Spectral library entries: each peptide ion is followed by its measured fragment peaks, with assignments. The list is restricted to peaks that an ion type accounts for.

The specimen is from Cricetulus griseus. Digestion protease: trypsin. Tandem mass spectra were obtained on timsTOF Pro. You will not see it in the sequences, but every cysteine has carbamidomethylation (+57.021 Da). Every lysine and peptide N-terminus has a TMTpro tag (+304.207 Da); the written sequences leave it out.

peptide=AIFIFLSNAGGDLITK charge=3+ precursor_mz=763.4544
120.082 = 86% immonium F
186.087 = 6% AGG internal
301.114 = 4% AGGD internal
315.163 = 3% LSN internal
451.321 = 15% y(1)
489.335 = 22% b(2)
552.365 = 38% y(2)
636.404 = 75% b(3)
749.487 = 100% b(4)
893.560 = 7% y(5)
896.562 = 50% b(5)
950.582 = 9% y(6)
1007.609 = 8% y(7)
1009.629 = 9% b(6)
1096.677 = 7% b(7)
1210.710 = 4% b(8)
1281.744 = 13% b(9)
Confidence: 99%